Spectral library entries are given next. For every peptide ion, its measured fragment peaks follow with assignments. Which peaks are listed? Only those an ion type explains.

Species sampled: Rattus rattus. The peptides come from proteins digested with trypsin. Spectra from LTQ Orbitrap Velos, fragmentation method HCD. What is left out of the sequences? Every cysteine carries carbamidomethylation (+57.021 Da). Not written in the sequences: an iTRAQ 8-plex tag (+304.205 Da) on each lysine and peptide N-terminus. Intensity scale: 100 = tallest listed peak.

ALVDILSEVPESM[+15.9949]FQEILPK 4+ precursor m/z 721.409
102.055 5 Imm-E
274.688 25 y2++
451.315 16 y1
489.329 6 b2
548.368 100 y2
588.398 6 b3
661.451 18 y3
703.427 25 b4
736.298 6 PESM[+15.9949]FQ internal
774.538 6 y4
816.510 31 b5
819.939 30 y11++
869.471 5 y12++
929.594 14 b6
998.617 9 b7-H2O
1127.657 7 b8-H2O
1145.668 19 b8
1244.735 12 b9
Assignment confidence: 99%

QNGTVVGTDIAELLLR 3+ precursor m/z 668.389
157.097 12 VG internal
158.093 11 y1-NH3
175.119 75 y1
185.129 9 IA internal
199.181 16 LL-CO internal
201.087 27 AE internal
201.124 21 TV internal
227.175 15 LL internal
243.134 12 EL internal
256.093 34 GTD-H2O internal
271.177 24 y2-NH3
274.104 10 GTD internal
288.203 25 y2
305.210 14 whole tag
314.171 38 IAE internal
384.260 11 y3-NH3
401.288 19 y3
405.274 10 a1
427.256 14 IAEL internal
433.269 100 b1
514.371 49 y4
547.312 28 b2
604.332 41 b3
643.414 31 y5
677.385 24 a4
687.370 97 b4-H2O
705.380 74 b4
714.451 73 y6
776.455 18 a5
786.439 18 b5-H2O
787.432 10 b5-NH3
804.449 57 b5
827.536 45 y7
903.517 16 b6
942.562 18 y8
1100.630 27 y10
1176.613 11 b9
1199.708 10 y11
Assignment confidence: 90%

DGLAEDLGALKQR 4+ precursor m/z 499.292
102.055 13 Imm-E
171.113 3 GL internal
173.092 12 AE-CO internal
175.119 14 y1
201.087 13 AE internal
201.124 11 DL-CO internal
227.066 7 ED-H2O internal
229.118 3 DL internal
245.078 8 ED internal
286.136 3 DLG internal
303.178 8 y2
305.211 5 whole tag
316.115 10 AED internal
368.242 8 y3++
420.237 37 b1
424.784 13 y4++
449.264 4 a2
460.302 13 y5++
477.259 100 b2
488.813 82 y6++
545.355 41 y7++
562.348 32 a3
572.329 4 b3-H2O
590.343 67 b3
602.869 28 y8++
658.382 7 y9-H2O++
661.380 23 b4
667.390 13 y9++
674.446 3 LKQ internal
702.912 9 y10++
735.474 6 y3
790.419 3 b5
848.558 4 y4
905.450 21 b6
976.619 13 y6
Assignment confidence: 99%

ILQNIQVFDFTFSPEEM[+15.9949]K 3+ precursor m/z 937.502
101.071 10 Imm-Q
305.210 19 whole tag
356.145 10 PEE internal
356.193 16 LQN internal
362.170 6 VFD internal
390.298 12 a1
418.294 100 b1
451.315 25 y1
469.278 4 LQNI internal
477.248 8 y5++
531.378 43 b2
534.352 17 y2-CH4SO
598.355 7 y2
659.436 43 b3
663.394 11 y3-CH4SO
727.391 5 y3
745.487 7 a4
773.479 94 b4
792.435 4 y4-CH4SO
858.566 8 a5
886.563 36 b5
889.490 21 y5-CH4SO
953.489 7 y5
976.520 8 y6-CH4SO
1014.621 40 b6
1113.690 7 b7
Assignment confidence: 99%

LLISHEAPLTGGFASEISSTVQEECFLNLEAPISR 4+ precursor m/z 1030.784
175.119 14 y1
183.150 13 PL-CO internal
211.143 9 PL internal
228.133 13 y4-NH3++
240.097 9 QE-H2O internal
258.108 16 QE internal
262.150 12 y2
308.108 8 CF internal
418.294 22 b1
454.282 8 y4-H2O
455.263 13 y4-NH3
472.288 100 y4
499.301 22 b6++
531.378 13 b2
534.821 46 b7++
543.325 79 y5
583.352 8 b8++
583.844 8 b8++ iso1
639.888 17 b9++
644.460 16 b3
654.355 7 y6-H2O
672.368 42 y6
681.405 8 b10-H2O++
731.501 7 b4
747.435 65 b12++
785.452 15 y7
820.966 27 b13++
821.469 34 b13++ iso1
856.489 18 b14++
856.989 27 b14++ iso1
868.559 7 b5
891.000 18 b15-H2O++
899.495 30 y8
955.523 13 b16-H2O++
956.017 23 b16-H2O++ iso1
964.520 18 b16++
965.022 28 b16++ iso1
997.594 21 b6
1012.568 17 y9
1021.060 7 b17++
1068.633 42 b7
Assignment confidence: 99%

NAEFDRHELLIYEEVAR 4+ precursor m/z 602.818
102.055 18 Imm-E
110.072 8 Imm-H
136.076 55 Imm-Y
158.093 9 y1-NH3
175.119 37 y1
229.131 12 y2-NH3
246.156 12 y2
259.093 8 EE internal
265.119 12 YE-CO internal
293.114 16 YE internal
328.199 5 y3-NH3
345.225 26 y3
358.162 5 EEV internal
392.202 9 b7+++
419.254 27 b1
422.156 12 YEE internal
435.216 31 b8+++
456.259 4 y4-H2O
472.910 27 b9+++
474.269 43 y4
490.291 15 b2
519.270 23 b6++
579.290 7 b7-NH3++
585.301 14 y5-H2O
587.799 40 b7++
619.336 8 b3
643.316 5 b8-H2O++
643.808 12 b8-NH3++
652.320 100 b8++
699.861 4 b9-H2O++
700.348 5 b9-NH3++
708.863 67 b9++
765.405 25 b10++
879.459 28 y7
881.433 11 b5
1037.534 4 b6
Assignment confidence: 99%